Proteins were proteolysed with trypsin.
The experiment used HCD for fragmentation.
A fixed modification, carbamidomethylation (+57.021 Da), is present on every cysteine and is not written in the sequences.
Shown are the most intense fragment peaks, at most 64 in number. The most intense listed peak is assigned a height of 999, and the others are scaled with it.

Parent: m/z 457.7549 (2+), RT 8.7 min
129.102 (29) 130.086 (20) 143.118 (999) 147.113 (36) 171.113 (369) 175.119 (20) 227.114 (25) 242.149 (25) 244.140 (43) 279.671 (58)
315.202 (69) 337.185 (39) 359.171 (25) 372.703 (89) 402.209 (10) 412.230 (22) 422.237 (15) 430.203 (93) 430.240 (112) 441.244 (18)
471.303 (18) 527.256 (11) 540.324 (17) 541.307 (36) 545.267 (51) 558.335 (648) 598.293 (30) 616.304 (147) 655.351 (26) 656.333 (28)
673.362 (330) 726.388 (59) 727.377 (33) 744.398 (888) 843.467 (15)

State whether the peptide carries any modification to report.
Yes, specifically deamidation on N4.

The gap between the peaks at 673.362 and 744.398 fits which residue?
A gap of 71.036 fits alanine (A), residue mass 71.037.

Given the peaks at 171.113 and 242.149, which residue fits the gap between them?
Taking the difference yields 71.036, in agreement with alanine (A), residue mass 71.037.

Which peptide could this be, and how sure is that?
1) AVAN(+0.98)SRPAK (high, 99%)

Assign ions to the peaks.
129.102 -> y1-H2O | 130.086 -> y1-NH3 | 143.118 -> a2 | 147.113 -> y1 | 171.113 -> b2 | 242.149 -> b3 | 244.140 -> SR internal | 279.671 -> y5^2 | 315.202 -> y3 | 337.185 -> y6^2 | 372.703 -> y7^2 | 412.230 -> SRPA internal | 422.237 -> y8^2 | 430.203 -> AN(+0.98)SR internal | 471.303 -> y4 | 540.324 -> y5-H2O | 541.307 -> y5-NH3 | 558.335 -> y5 | 655.351 -> y6-H2O | 656.333 -> y6-NH3 | 673.362 -> y6 | 726.388 -> y7-H2O | 727.377 -> y7-NH3 | 744.398 -> y7 | 843.467 -> y8

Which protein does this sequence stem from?
Vinculin (VCL, P18206), residues 480 to 488.

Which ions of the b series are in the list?
b2 and b3.